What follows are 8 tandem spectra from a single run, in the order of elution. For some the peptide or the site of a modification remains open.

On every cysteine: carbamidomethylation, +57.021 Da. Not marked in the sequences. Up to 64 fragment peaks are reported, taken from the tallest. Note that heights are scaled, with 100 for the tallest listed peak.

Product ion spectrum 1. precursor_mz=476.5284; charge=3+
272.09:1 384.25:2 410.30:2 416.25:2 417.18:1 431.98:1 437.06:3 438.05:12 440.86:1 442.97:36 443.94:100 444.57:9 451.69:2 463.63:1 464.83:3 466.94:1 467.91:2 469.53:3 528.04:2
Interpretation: RHSSPSS[Phospho]PTS[Phospho]PK, 0.25; else RHSS[Phospho]PSSPTS[Phospho]PK, 0.20; else RHSS[Phospho]PSS[Phospho]PTSPK, 0.10; else RHSSPS[Phospho]SPTS[Phospho]PK, 0.10
Localization is not certain.
Fragment assignments (best match):
- precursor-H3PO4+++, 443.94

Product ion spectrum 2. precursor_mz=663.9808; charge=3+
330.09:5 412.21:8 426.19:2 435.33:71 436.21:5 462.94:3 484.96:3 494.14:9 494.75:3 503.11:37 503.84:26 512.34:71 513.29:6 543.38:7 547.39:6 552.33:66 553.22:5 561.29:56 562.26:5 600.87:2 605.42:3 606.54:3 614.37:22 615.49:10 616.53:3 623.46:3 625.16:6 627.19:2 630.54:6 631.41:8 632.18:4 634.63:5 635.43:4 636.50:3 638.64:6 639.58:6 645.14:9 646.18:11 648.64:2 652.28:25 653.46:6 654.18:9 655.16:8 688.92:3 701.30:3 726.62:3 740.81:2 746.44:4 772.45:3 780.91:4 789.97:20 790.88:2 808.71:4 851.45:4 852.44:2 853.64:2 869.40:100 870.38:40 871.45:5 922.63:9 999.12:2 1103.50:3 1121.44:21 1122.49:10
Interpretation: RSSQPS[Phospho]PTTVPASDSPPAK, 0.90
Modifications: phosphorylation on S6
Theoretical neutral mass: 1988.9204 Da
Error: +0.1 ppm
Fragment assignments:
- y9++, 435.33
- b9-H3PO4++, 462.94
- y10++, 484.96
- b9-H2O++ or b9-NH3++, 503.11
- b10-H2O++, 552.33
- b10++, 561.29
- y6, 614.37
- y6 iso1, 615.49
- precursor-H3PO4+++, 631.41
- b12++, 645.14
- b13++, 688.92
- y7, 701.30
- b15-H3PO4++, 740.81
- b14++, 746.44
- y8, 772.45
- b15++, 789.97
- y9, 869.40
- y9 iso1, 870.38
- b18++, 922.63
- b10, 1121.44
- b10 iso1, 1122.49

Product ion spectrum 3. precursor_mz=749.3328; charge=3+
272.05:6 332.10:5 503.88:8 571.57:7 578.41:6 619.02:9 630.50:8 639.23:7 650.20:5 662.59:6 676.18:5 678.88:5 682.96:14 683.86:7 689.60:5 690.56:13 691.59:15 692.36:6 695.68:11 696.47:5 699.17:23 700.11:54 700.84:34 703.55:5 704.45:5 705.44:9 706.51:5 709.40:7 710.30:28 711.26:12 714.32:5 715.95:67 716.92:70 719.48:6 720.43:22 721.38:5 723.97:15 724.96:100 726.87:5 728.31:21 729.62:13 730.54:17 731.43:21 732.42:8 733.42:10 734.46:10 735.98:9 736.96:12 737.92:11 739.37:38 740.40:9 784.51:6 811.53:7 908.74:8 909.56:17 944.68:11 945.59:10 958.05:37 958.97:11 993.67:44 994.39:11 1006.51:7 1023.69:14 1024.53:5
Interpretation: IM[Oxidation]APPERDM[Oxidation]S[Phospho]PPEGDVAPPK, 0.90
Modifications: oxidation on M2, oxidation on M9 and phosphorylation on S10
Theoretical neutral mass: 2244.9796 Da
Error: -1.4 ppm
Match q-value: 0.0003
Fragment assignments:
- b3, 332.10
- y10++, 503.88
- precursor-H3PO4+++, 716.92
- b13-H3PO4++, 733.42
- b7, 811.53
- y9 or y16++, 909.56
- y18-H3PO4++ or b17-H2O++, 944.68
- y17++, 958.05
- y18++, 993.67
- y10, 1006.51

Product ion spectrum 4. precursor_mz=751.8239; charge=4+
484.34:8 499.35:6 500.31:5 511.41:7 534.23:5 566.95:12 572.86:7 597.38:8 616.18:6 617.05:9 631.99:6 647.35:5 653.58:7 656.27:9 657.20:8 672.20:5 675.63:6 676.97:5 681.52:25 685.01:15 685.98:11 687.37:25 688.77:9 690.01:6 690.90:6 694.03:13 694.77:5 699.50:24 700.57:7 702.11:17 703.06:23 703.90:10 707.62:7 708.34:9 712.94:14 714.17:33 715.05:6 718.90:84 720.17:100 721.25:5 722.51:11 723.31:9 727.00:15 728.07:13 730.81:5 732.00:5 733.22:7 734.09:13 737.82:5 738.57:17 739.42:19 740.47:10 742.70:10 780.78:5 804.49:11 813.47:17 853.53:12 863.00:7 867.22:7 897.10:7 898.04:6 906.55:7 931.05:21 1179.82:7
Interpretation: LDVS[Phospho]HSDTEESVTDHAGPPSSELQGSDK, 0.40; else LDVSHS[Phospho]DTEESVTDHAGPPSSELQGSDK, 0.35; else LDVSHSDT[Phospho]EESVTDHAGPPSSELQGSDK, 0.15; else LDVSHSDTEES[Phospho]VTDHAGPPSSELQGSDK, 0.05
Localization is not certain.
Fragment assignments (best match):
- b10++, 597.38
- y6, 647.35
- y16++, 813.47
- b16-H3PO4++ or b25-H3PO4+++, 853.53
- y17++, 863.00
- y18++, 906.55
- b17++, 931.05

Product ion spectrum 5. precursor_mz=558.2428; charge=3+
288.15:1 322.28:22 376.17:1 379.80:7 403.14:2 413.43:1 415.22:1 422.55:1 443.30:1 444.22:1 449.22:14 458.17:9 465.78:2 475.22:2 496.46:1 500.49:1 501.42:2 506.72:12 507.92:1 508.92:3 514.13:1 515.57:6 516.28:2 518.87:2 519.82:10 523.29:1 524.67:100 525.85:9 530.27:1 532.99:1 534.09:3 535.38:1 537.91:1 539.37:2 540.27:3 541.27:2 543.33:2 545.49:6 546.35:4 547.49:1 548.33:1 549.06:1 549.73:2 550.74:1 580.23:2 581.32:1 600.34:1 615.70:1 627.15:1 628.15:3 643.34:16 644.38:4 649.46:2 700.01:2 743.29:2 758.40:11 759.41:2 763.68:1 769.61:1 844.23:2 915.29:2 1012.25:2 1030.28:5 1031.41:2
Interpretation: MS[Phospho]ESLDTADPAVTGAK, 0.65; else MSES[Phospho]LDTADPAVTGAK, 0.30
Localization is not certain.
Fragment assignments (best match):
- y7++, 322.28
- y8++, 379.80
- b8-H2O++, 449.22
- b8++, 458.17
- b9-H2O++, 506.72
- b5, 628.15
- y7, 643.34
- y7 iso1, 644.38
- b6, 743.29
- y8, 758.40
- y8 iso1, 759.41
- b7, 844.23
- b9-H2O, 1012.25
- b9, 1030.28
- b9 iso1, 1031.41

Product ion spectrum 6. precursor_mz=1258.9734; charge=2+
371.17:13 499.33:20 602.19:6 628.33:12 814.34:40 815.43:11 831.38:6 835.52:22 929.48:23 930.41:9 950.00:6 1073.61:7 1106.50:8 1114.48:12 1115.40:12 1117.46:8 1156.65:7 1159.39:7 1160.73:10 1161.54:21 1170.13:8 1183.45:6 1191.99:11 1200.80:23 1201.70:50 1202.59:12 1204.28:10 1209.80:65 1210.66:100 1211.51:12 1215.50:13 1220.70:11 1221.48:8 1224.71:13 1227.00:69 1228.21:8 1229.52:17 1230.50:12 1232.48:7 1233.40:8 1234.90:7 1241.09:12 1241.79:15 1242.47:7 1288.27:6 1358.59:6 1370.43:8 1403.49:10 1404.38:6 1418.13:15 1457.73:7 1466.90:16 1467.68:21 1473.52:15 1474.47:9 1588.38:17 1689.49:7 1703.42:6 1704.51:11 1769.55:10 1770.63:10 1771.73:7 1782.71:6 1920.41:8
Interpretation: SADCS[Phospho]VQTDDEDNADWEQPVR, 0.45; else SADCSVQT[Phospho]DDEDNADWEQPVR, 0.30; else S[Phospho]ADCSVQTDDEDNADWEQPVR, 0.15
Localization is not certain.
Fragment assignments (best match):
- y3, 371.17
- y4, 499.33
- b6-H3PO4, 602.19
- y5, 628.33
- y6, 814.34
- y6 iso1, 815.43
- b8-H3PO4, 831.38
- y7, 929.48
- y7 iso1, 930.41
- y16-H2O++, 950.00
- y18-H3PO4++, 1073.61
- y9, 1114.48
- b10, 1159.39
- precursor-H3PO4++, 1209.80
- y20++, 1215.50
- y10, 1229.52
- y10 iso1, 1230.50
- b11, 1288.27
- y11, 1358.59
- b12, 1403.49
- b12 iso1, 1404.38
- y12, 1473.52
- y12 iso1, 1474.47
- b14, 1588.38
- y14, 1689.49
- b15, 1703.42
- b17-H3PO4, 1920.41

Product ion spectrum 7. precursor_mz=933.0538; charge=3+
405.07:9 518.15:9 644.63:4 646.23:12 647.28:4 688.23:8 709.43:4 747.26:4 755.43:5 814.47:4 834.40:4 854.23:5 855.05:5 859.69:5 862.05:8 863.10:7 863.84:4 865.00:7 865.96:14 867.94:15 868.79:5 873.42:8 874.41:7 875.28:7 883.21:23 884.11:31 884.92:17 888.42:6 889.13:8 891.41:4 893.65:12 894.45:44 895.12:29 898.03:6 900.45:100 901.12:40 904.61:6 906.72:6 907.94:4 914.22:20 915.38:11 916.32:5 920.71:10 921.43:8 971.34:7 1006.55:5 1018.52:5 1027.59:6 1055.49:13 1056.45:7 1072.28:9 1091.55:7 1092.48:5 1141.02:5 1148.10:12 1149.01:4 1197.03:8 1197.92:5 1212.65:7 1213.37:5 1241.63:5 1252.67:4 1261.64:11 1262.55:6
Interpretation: SDISERPS[Phospho]VDDVESETGS[Phospho]TGALETR, 0.30; else SDISERPS[Phospho]VDDVESET[Phospho]GSTGALETR, 0.25; else SDISERPSVDDVES[Phospho]ET[Phospho]GSTGALETR, 0.20; else SDISERPS[Phospho]VDDVES[Phospho]ETGSTGALETR, 0.10
Localization is not certain.
Fragment assignments (best match):
- y3, 405.07
- y4, 518.15
- y12++, 644.63
- y6, 646.23
- y6 iso1, 647.28
- b6, 688.23
- y7, 747.26
- b15-H3PO4++, 814.47
- y23+++, 865.96
- y9-H3PO4, 873.42
- b17-H3PO4++, 893.65
- precursor-H3PO4+++, 900.45
- y8 or b16++, 914.22
- y9, 971.34
- b19-H3PO4++, 1027.59
- y19++, 1055.49
- y10, 1072.28
- b21-H3PO4++, 1091.55
- b22-H3PO4++, 1148.10
- b22++, 1197.03
- b23-H3PO4++, 1212.65
- y22++, 1241.63
- b23++, 1261.64

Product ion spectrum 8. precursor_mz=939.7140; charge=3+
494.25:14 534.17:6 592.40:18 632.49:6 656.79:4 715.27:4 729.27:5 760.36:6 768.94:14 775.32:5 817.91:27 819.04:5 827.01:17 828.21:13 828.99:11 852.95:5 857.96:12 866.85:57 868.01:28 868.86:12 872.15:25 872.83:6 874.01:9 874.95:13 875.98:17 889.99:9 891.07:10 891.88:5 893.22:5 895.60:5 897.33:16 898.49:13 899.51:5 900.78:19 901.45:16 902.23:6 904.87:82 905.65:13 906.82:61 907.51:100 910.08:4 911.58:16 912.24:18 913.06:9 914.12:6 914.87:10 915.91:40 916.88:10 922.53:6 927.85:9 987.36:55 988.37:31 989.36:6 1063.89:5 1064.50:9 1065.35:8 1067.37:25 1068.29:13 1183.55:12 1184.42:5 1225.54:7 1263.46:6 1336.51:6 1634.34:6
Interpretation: DENERAS[Phospho]LS[Phospho]PMDEPVPDSESPVEK, 0.90
Modifications: phosphorylation on S7 and phosphorylation on S9
Theoretical neutral mass: 2816.1137 Da
Error: +2.3 ppm
Fragment assignments:
- y9++, 494.25
- y11++, 592.40
- y12++, 656.79
- b6, 715.27
- b13-H3PO4++, 768.94
- y7, 775.32
- b13++, 817.91
- b8-H3PO4, 897.33
- y23+++, 901.45
- precursor-H3PO4+++, 907.51
- y16++, 912.24
- b15++, 915.91
- y9, 987.36
- y9 iso1, 988.37
- b9-H3PO4, 1064.50
- y11, 1183.55
- y11 iso1, 1184.42

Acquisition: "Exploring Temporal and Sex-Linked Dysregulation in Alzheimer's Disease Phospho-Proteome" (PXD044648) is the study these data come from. The biological material was derived from Mus musculus. The sample: material: hippocampus; time: 9 months of age; extract: TiO2-enriched phosphopeptides. Protein digestion was performed with trypsin. Instrument: LTQ Orbitrap Elite; fragmentation: CID. The fragment scans are low resolution (about ±0.5 m/z).